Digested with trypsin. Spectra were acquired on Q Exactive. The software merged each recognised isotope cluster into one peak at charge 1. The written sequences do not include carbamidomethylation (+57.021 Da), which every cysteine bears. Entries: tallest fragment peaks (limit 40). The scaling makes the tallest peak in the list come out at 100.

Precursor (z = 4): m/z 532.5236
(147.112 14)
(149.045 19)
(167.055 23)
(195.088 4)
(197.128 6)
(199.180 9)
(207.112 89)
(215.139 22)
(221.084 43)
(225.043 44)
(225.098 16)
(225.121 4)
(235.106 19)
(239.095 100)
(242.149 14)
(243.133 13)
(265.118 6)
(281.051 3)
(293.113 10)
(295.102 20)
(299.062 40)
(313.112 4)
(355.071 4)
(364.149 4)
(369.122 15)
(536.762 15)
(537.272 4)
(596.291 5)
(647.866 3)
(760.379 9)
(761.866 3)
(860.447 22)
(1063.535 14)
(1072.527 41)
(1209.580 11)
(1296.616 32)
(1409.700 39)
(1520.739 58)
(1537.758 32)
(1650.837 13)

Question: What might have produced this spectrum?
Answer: {"AYELIQISHPDDREALEK": "high, 99%"}

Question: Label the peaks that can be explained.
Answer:
m/z 147.112: y_1 +K
m/z 860.447: y_7
m/z 1072.527: y_9 +PD
m/z 536.762: y_9 2+
m/z 1209.580: y_10 +H
m/z 1296.616: y_11 +S
m/z 1409.700: y_12 +I
m/z 1537.758: y_13 +Q
m/z 1650.837: y_14 +I
m/z 235.106: b_2 +AY
m/z 364.149: b_3 +E
m/z 596.291: y_10-H2O 2+
m/z 760.379: y_13-H2O 2+
m/z 1520.739: b_13-H2O
m/z 207.112: a_2
m/z 215.139: EL-CO internal
m/z 225.098: SH internal
m/z 225.121: EL-H2O internal
m/z 242.149: IQ internal
m/z 243.133: EL internal
m/z 265.118: YE-CO internal
m/z 293.113: YE internal

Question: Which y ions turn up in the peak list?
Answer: y1, y7, y9, y10, y11, y12, y13 and y14.

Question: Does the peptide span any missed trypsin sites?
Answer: 1 altogether: after R13.

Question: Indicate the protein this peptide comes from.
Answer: Acetyl-CoA hydrolase (CELE_ZK1320.9, Q09657), residues 443 to 460.

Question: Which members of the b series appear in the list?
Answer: b2 and b3.